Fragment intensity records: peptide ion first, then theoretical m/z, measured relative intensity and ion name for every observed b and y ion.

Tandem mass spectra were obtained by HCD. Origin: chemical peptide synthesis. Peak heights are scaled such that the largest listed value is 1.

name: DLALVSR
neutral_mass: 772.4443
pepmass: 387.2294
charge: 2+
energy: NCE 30
[175.119,0.080] = y1+
[229.118,0.350] = b2+
[237.655,0.010] = y4++
[262.151,0.080] = y2+
[300.155,0.120] = b3+
[361.219,0.280] = y3+
[474.303,0.400] = y4+
[545.341,1.000] = y5+

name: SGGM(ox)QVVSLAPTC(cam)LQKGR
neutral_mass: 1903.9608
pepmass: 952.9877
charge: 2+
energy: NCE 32
[175.119,0.050] = y1+
[202.082,0.080] = b3+
[232.140,0.080] = y2+
[349.118,0.160] = b4+
[360.235,0.070] = y3+
[477.176,0.160] = b5+
[488.294,0.050] = y4+
[515.777,0.010] = y9++
[576.245,0.200] = b6+
[601.378,0.040] = y5+
[615.835,0.010] = y11++
[665.369,0.010] = y12++
[675.313,0.090] = b7+
[761.409,0.030] = y6+
[762.345,0.030] = b8+
[862.456,0.040] = y7+
[875.429,0.020] = b9+
[880.961,0.020] = y16++
[946.466,0.040] = b10+
[959.509,1.000] = y8+
[1030.546,0.660] = y9+
[1143.630,0.280] = y10+
[1230.662,0.900] = y11+
[1329.731,0.780] = y12+
[1428.799,0.200] = y13+
[1556.858,0.050] = y14+

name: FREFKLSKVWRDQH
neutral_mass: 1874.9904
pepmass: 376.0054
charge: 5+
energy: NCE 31
[156.077,0.900] = y1+
[217.113,0.020] = b3++
[278.135,0.040] = y4++
[280.809,0.030] = y6+++
[284.135,0.140] = y2+
[304.177,0.380] = b2+
[352.518,0.060] = y8+++
[354.695,0.030] = b5++
[371.175,1.000] = y5++
[379.226,0.050] = b9+++
[390.212,0.140] = y9+++
[399.162,0.070] = y3+
[411.237,0.170] = b6++
[420.709,0.570] = y6++
[432.911,0.070] = y10+++
[433.219,0.580] = b3+
[441.252,0.040] = b10+++
[454.753,0.120] = b7++
[484.757,0.150] = y7++
[518.801,0.140] = b8++
[528.273,0.370] = y8++
[531.628,0.020] = b12+++
[555.263,0.140] = y4+
[574.314,0.020] = b13+++
[580.288,0.270] = b4+
[584.815,0.140] = y9++
[708.383,0.260] = b5+
[741.343,0.310] = y5+
[821.467,0.040] = b6+
[840.411,0.130] = y6+
[908.499,0.020] = b7+

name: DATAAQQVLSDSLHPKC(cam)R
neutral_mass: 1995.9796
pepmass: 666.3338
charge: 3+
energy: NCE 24
[175.119,0.041] = y1+
[187.071,0.163] = b2+
[288.119,0.265] = b3+
[359.156,0.122] = b4+
[430.193,0.184] = b5+
[506.753,0.020] = y8++
[550.269,0.163] = y9++
[558.252,0.041] = b6+
[560.297,0.122] = y4+
[606.811,0.326] = y10++
[656.346,0.408] = y11++
[686.310,0.041] = b7+
[720.375,0.449] = y12++
[784.404,0.735] = y13++
[819.923,1.000] = y14++
[855.441,0.653] = y15++
[898.463,0.041] = b9+
[905.965,0.265] = y16++

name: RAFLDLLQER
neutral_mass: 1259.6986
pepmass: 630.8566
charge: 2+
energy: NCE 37
[175.119,0.640] = y1+
[228.146,0.040] = b2+
[304.162,0.060] = y2+
[358.708,0.020] = b6++
[375.214,0.040] = b3+
[432.220,0.050] = y3+
[488.298,0.080] = b4+
[545.304,0.070] = y4+
[603.325,1.000] = b5+
[658.388,0.910] = y5+
[716.409,0.370] = b6+
[773.415,0.160] = y6+
[829.493,0.260] = b7+
[886.499,0.110] = y7+
[957.552,0.120] = b8+
[1033.568,0.180] = y8+
[1086.594,0.120] = b9+
[1104.605,0.260] = y9+

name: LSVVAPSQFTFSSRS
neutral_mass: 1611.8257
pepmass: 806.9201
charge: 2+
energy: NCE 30
[201.123,0.100] = b2+
[300.192,0.180] = b3+
[349.183,0.020] = y3+
[399.260,0.120] = b4+
[436.215,0.050] = y4+
[470.297,0.050] = b5+
[572.275,0.240] = y10++
[583.283,0.040] = y5+
[607.794,0.140] = y11++
[684.331,0.070] = y6+
[831.400,0.080] = y7+
[959.458,0.030] = y8+
[1046.490,0.060] = y9+
[1143.543,1.000] = y10+
[1214.580,0.360] = y11+
[1313.648,0.120] = y12+
[1412.717,0.010] = y13+

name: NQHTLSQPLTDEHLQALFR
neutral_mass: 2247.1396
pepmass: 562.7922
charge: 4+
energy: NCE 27
[175.119,0.020] = y1+
[243.109,0.010] = b2+
[297.653,0.030] = b5++
[322.187,0.020] = y2+
[341.169,0.050] = b6++
[380.168,0.020] = b3+
[405.199,0.060] = b7++
[435.271,0.010] = y3+
[442.759,0.020] = y7++
[453.725,0.040] = b8++
[480.593,0.380] = y12+++
[506.309,0.040] = y4+
[507.280,0.060] = y8++
[564.793,0.060] = y9++
[594.299,0.090] = b5+
[615.317,0.420] = y10++
[634.367,0.070] = y5+
[671.859,0.140] = y11++
[681.331,0.080] = b6+
[720.386,1.000] = y12++
[747.451,0.040] = y6+
[809.390,0.110] = b7+
[884.510,0.030] = y7+
[1013.553,0.020] = y8+
[1229.627,0.020] = y10+

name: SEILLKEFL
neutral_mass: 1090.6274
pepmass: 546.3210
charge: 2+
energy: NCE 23
[132.102,0.260] = y1+
[217.082,0.970] = b2+
[279.170,0.160] = y2+
[330.166,0.620] = b3+
[381.742,0.010] = y6++
[407.239,0.020] = b7++
[408.213,0.040] = y3+
[438.284,0.280] = y7++
[443.250,0.310] = b4+
[480.774,0.050] = b8++
[502.805,0.020] = y8++
[536.308,0.390] = y4+
[556.334,0.140] = b5+
[649.392,0.820] = y5+
[684.429,0.020] = b6+
[762.476,1.000] = y6+
[813.472,0.280] = b7+
[875.560,0.880] = y7+
[960.540,0.450] = b8+

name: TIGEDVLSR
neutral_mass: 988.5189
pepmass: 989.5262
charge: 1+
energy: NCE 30
[175.119,0.300] = y1+
[215.139,0.040] = b2+
[262.151,0.080] = y2+
[375.235,0.090] = y3+
[474.303,1.000] = y4+
[516.230,0.120] = b5+
[589.330,0.270] = y5+
[615.298,0.110] = b6+
[728.383,0.040] = b7+
[775.394,0.040] = y7+
[888.479,0.040] = y8+